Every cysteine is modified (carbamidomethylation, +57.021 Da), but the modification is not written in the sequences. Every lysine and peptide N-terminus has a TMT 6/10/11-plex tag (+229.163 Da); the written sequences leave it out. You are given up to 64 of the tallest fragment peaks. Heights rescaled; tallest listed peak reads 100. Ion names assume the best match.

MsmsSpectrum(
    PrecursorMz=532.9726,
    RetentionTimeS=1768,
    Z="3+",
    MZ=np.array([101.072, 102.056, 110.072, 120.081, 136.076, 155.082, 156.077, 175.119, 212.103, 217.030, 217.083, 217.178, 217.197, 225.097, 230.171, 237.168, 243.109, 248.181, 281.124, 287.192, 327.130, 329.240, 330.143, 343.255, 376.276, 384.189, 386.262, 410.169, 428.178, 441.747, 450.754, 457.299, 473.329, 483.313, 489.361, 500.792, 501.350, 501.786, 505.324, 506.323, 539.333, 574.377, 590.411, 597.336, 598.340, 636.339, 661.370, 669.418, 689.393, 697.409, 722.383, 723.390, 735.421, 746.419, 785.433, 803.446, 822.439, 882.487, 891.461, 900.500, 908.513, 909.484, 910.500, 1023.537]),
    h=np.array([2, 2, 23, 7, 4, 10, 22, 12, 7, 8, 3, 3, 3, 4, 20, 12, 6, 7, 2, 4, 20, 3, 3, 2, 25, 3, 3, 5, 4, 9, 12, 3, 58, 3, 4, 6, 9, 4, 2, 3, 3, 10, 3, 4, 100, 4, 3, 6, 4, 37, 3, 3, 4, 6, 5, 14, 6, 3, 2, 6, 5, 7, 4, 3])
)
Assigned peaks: 376.276 = y1 +K | 473.329 = y2 +P | 237.168 = y2^2+ | 574.377 = y3 +T | 746.419 = y5 +GD | 803.446 = y6 +G | 900.500 = y7 +P | 450.754 = y7^2+ | 287.192 = b1 +G | 483.313 = b3 +PV | 598.340 = b4 +D | 697.409 = b5 +V | 908.513 = b8 +PGG | 1023.537 = b9 +D | 785.433 = y6-H2O | 882.487 = y7-H2O | 441.747 = y7-H2O^2+ | 669.418 = a5 | 155.082 = int(PG) | 212.103 = int(PGG) | 217.083 = int(DT) | 327.130 = int(PGGD) | 428.178 = int(PGGDT) | 230.171 = tag ion
Sequence: GPVDVPGGDTPK
How sure: confident
PTMs: only the fixed ones
Elemental formula: C65[13C]8H119N15[15N]2O22
Precursor error: +2.2 ppm
Matched intensity: 65%
Backbone bonds with an ion: 10 of 11
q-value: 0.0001
Stretches of unproven order: P2-V3

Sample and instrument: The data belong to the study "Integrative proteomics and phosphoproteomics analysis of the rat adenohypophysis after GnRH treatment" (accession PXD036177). The sample under study is from Rattus norvegicus. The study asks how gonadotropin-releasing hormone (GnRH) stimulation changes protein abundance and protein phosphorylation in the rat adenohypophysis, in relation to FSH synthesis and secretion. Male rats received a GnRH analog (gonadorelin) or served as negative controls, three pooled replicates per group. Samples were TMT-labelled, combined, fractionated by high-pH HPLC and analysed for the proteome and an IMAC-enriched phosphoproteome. Sample conditions: material: adenohypophysis; multiplexed conditions: negative control and GnRH (gonadorelin) treated. Proteins were subjected to digestion with trypsin. Precursors were fragmented using HCD; instrument: Q Exactive HF.